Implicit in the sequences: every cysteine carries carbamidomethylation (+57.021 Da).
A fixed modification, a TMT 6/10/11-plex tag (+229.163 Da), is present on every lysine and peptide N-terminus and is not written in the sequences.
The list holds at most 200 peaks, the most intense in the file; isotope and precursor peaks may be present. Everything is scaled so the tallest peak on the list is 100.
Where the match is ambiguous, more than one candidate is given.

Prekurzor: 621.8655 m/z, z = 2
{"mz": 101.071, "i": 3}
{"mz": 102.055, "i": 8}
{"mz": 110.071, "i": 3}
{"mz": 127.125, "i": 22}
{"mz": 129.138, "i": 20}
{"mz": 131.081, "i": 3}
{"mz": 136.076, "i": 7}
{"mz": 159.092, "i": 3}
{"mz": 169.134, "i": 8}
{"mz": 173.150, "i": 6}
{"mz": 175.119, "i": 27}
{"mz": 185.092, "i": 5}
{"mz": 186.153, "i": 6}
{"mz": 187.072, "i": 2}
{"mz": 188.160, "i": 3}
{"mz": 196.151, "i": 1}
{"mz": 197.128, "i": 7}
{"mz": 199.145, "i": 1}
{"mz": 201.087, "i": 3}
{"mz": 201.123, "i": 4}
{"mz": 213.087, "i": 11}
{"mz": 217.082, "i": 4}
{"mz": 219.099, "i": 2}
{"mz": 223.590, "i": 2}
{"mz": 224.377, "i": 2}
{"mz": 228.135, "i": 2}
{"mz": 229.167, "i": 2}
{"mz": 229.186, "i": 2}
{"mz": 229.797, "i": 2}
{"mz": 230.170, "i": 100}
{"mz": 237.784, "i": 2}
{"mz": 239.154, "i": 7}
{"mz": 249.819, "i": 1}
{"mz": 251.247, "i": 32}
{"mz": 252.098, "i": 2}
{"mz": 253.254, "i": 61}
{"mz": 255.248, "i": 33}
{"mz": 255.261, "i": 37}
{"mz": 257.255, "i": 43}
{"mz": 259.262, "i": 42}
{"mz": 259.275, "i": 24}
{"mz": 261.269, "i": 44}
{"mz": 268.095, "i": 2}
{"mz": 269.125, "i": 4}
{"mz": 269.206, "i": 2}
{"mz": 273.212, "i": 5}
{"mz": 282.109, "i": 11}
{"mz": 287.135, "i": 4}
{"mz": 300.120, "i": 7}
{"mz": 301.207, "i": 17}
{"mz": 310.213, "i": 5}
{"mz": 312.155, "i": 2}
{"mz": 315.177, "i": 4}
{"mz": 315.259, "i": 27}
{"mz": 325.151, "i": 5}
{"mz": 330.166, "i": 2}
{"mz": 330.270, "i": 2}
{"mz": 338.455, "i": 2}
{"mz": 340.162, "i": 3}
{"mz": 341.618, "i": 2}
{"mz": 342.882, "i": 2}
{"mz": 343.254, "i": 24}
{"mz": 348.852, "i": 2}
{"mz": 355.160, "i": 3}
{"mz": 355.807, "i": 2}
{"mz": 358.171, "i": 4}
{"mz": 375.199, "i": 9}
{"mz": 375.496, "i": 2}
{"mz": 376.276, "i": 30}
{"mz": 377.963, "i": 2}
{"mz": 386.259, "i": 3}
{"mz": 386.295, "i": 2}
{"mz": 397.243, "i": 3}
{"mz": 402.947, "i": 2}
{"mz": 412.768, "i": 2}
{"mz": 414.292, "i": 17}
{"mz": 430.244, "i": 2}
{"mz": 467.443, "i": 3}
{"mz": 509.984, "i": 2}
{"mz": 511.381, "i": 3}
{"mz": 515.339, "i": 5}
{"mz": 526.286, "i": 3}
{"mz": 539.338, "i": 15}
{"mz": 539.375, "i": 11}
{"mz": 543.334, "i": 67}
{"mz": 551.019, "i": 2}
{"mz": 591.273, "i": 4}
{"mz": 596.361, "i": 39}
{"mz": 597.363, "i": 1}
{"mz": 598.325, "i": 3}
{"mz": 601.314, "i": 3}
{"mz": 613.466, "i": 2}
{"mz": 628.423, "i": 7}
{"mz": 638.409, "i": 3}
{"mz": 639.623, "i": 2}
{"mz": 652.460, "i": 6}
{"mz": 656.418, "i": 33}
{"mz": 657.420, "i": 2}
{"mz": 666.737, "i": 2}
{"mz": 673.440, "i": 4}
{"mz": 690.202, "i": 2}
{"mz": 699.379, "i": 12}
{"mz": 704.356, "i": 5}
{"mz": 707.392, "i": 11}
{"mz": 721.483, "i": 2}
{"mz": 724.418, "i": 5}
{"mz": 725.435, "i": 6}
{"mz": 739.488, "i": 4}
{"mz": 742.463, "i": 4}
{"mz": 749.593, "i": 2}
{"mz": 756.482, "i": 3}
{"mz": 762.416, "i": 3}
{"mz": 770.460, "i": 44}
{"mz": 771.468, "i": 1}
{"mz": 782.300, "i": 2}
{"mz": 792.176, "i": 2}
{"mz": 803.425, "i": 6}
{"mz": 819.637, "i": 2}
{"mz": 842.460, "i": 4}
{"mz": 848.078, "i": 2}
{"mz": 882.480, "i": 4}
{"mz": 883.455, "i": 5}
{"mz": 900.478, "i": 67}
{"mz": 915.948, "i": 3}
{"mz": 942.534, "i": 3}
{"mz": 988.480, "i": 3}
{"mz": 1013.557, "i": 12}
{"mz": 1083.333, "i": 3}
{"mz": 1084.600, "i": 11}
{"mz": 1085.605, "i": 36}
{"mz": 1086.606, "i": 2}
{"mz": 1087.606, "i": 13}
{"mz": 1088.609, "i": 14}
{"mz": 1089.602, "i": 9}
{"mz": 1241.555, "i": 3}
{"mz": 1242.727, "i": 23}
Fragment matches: y1 +R = 175.119 | y3 +AE = 375.199 | y5 +SE = 591.273 | y6 +L = 704.356 | y7 +V = 803.425 | y8 +P = 900.478 | b1 +L = 343.254 | b3 +PV = 539.375 | b4 +L = 652.460 | b5 +S = 739.488 | y2-NH3 = 287.135 | y3-NH3 = 358.171 | y8-NH3 = 883.455 | b5-H2O = 721.483 | a1 = 315.259 | a3 = 511.381 | prec = 1242.727 | immonium E = 102.055 | intact tag = 230.170 | tag reporter = 127.125 | tag reporter = 129.138
Proposed peptide: LPVLSEAER, 99%
PTMs: only the fixed ones
Elemental formula: C52[13C]4H96N13[15N]O17
Theoretical neutral mass: 1241.7182 Da
Matched intensity: 28%
Bonds covered: 7 of 8
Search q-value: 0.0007
Source protein: GPN-loop GTPase 3 (MGAL_10B067716, A0A8B6DZP5)
Location: 96-104
Observed mass: 1241.716 Da

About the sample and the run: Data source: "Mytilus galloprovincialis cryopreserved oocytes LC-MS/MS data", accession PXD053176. Taxon: Mytilus galloprovincialis. Sample conditions: material: oocytes; multiplexed conditions: seawater control, DMSO 1.5 M, ethylene glycol 1.5 M, each cryoprotectant with flash freezing or monitored slow freezing; fraction: 4. Protease: trypsin. Spectra were acquired on LTQ Orbitrap Elite.